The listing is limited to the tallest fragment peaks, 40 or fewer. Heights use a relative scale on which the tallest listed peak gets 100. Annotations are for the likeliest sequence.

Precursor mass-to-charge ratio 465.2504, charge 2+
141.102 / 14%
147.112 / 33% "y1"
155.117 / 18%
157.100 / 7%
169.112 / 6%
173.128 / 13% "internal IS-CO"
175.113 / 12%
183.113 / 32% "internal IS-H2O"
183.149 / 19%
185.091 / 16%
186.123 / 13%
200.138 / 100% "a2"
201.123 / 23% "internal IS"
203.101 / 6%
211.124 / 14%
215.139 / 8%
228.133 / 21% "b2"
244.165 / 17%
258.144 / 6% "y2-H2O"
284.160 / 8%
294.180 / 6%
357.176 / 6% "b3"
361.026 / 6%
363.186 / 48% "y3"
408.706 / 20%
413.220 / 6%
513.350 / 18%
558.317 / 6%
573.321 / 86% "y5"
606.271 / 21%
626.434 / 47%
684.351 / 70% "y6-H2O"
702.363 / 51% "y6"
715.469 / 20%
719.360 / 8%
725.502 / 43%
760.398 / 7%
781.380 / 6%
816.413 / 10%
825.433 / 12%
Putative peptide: NIEPISEK
Confidence: 85%
Alternatives: something else - 15%
Monoisotopic mass: 928.4866 Da; Precursor mass error: -0.3 ppm; Intensity explained: 55%

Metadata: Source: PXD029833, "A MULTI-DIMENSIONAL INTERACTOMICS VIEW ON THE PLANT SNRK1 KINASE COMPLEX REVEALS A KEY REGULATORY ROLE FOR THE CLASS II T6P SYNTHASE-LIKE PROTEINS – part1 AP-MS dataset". The sample was sourced from Arabidopsis thaliana. Proteins were proteolysed with trypsin.